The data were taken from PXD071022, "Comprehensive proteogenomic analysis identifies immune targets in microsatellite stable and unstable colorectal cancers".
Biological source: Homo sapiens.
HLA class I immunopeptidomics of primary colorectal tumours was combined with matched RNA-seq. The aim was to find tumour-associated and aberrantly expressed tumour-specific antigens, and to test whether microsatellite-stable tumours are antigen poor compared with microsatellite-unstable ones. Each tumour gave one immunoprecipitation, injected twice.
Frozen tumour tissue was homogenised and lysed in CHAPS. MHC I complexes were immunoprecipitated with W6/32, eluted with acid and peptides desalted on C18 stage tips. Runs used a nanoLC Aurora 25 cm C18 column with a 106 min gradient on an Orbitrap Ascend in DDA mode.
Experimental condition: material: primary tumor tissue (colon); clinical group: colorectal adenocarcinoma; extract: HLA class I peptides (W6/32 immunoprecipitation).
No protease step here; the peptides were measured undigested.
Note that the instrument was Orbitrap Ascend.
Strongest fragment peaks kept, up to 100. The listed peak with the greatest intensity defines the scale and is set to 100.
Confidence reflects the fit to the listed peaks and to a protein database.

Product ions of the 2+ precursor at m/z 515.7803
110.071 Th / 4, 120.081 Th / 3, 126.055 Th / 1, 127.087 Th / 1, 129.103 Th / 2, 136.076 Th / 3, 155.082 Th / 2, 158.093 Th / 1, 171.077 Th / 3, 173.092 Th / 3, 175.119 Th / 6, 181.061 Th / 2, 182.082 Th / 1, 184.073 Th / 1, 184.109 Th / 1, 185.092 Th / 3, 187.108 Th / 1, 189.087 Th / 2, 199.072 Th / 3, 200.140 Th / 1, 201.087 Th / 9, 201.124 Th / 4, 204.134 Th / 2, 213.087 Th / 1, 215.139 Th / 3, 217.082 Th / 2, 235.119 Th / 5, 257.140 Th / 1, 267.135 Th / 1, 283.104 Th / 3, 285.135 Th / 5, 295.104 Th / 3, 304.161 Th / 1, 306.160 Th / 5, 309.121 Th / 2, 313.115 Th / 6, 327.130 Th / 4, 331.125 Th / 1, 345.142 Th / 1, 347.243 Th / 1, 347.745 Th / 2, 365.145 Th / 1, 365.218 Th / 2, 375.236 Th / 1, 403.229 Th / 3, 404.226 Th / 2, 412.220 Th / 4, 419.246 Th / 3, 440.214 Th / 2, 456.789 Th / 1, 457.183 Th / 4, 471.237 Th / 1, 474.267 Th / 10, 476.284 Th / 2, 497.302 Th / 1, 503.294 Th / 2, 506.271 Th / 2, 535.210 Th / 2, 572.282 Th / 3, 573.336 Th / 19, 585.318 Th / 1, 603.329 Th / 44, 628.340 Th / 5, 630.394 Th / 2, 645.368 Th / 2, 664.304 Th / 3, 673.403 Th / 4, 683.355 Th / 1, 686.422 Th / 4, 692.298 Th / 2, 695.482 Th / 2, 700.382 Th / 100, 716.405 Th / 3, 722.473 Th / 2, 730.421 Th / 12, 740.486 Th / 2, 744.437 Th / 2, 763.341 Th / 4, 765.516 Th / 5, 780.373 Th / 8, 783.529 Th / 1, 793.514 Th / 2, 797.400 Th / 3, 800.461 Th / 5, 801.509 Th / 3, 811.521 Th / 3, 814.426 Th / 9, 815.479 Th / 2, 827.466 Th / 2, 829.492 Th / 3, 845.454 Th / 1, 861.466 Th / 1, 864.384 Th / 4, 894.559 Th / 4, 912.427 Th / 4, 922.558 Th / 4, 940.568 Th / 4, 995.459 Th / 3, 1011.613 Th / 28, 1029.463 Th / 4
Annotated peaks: 158.093 [y1-NH3], 175.119 [y1], 213.087 [b2-H2O], 304.161 [y2], 327.130 [b3-H2O], 345.142 [b3], 403.229 [y3], 440.214 [b4-H2O], 474.267 [y4], 573.336 [y5], 686.422 [y6], 800.461 [y7]
Proposed sequence: ETNIVAVER
Probability: 90%
Competing matches: n/a
Mods: none
Calculated monoisotopic mass: 1029.5455 Da
Mass error: +0.6 ppm
Matched intensity: 12%
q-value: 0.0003
Looks chimeric with: ESNPPSLMR [z=2] - 217.082 [b2], 306.160 [y2], 331.125 [b3], 419.246 [y3], 603.329 [y5], 700.382 [y6], 814.426 [y7]